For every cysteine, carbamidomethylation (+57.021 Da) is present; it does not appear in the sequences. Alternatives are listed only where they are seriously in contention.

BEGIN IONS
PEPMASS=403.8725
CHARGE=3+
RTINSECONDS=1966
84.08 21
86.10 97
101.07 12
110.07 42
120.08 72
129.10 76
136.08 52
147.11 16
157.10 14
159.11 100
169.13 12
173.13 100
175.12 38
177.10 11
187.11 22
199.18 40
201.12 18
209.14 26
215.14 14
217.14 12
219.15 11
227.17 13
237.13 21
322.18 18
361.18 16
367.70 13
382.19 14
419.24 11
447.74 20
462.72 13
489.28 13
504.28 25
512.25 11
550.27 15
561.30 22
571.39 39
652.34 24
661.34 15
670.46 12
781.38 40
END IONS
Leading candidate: SVVGVW[Dioxidation]SCKR
Confidence: low, 40%
Measured neutral mass: 1208.596 Da
Peak labels: a2 at 159.11; y1 at 175.12; b2 at 187.11; imm. K-NH3 at 84.08; y4 at 550.27; y7^2+ at 462.72; y8^2+ at 512.25

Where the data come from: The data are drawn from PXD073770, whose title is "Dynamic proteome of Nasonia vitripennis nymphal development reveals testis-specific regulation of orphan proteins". Species sampled: Nasonia vitripennis. The enzyme used for digestion was trypsin. Data were collected on Q Exactive HF.